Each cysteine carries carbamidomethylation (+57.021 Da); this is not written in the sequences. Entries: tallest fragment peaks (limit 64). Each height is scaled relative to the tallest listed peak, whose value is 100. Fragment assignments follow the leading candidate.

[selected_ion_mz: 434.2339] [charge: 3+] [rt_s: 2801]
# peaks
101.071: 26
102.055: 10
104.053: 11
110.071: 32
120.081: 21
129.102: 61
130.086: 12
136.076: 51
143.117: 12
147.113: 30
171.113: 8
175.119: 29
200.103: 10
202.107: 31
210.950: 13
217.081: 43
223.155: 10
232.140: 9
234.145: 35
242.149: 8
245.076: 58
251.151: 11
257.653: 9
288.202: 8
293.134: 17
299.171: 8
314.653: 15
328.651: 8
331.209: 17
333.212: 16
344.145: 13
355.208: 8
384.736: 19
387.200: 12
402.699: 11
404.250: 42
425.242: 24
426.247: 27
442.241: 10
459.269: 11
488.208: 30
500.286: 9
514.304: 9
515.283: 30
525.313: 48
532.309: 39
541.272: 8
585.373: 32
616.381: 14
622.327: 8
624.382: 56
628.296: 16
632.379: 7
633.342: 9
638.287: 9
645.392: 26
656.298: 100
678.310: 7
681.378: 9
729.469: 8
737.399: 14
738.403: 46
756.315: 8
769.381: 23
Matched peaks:
y1 +K 147.113
y2 +S 234.145
y3 +V 333.212
y4 +A 404.250
y5 +Q 532.309
y6 +L 645.392
b4 488.208
b5^2+ +P 293.134
b6 +A 656.298
b6^2+ 328.651
b7 +L 769.381
y1-H2O 129.102
y1-NH3 130.086
y5-NH3 515.283
y5-H2O^2+ 257.653
b6-H2O 638.287
int(QAV) 299.171
Imm-Q 101.071
Imm-E 102.055
First choice: DSREPALQAVSK (0.99)
PTMs: none
Molecular formula: C54H93N17O20
Calculated mass: 1299.6783 Da
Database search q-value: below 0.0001

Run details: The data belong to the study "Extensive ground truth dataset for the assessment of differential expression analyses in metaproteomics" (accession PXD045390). Proteins were subjected to digestion with trypsin. The fragmentation method was HCD, and the measurements were made on Orbitrap Exploris 480.